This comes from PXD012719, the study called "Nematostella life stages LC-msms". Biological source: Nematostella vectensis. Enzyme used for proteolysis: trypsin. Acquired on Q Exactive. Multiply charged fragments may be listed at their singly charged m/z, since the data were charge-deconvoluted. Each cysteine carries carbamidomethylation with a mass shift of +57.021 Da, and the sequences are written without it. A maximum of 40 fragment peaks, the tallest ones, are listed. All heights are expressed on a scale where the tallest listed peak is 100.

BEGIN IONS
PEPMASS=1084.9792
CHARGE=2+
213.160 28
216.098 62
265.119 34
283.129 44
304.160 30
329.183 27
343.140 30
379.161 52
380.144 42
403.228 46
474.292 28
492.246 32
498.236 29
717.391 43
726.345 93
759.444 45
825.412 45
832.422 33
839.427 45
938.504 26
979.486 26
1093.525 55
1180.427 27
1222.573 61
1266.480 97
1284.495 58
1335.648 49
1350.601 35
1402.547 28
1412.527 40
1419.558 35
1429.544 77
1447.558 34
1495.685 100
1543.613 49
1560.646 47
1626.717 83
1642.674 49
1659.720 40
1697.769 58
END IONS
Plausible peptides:
#1 QDYGHFYNGDSYIVLNTY | very likely
Matched intensity: 43%
Bond coverage: 5 of 17
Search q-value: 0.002
Species: Nematostella vectensis
Measured neutral mass: 2167.944 Da
Residues the ladder does not order: Q1-S11, L15-N16, T17-Y18
Fragment assignments: 283.129 -> y2, 1284.495 -> b11, 1447.558 -> b12, 1560.646 -> b13, 1659.720 -> b14, 265.119 -> y2-H2O, 380.144 -> y3-NH3, 492.246 -> y4-H2O, 1180.427 -> b10-NH3, 1266.480 -> b11-H2O, 1429.544 -> b12-H2O, 1543.613 -> b13-NH3, 1642.674 -> b14-NH3, 216.098 -> a2, 379.161 -> a3, 1419.558 -> a12, 329.183 -> int. LNT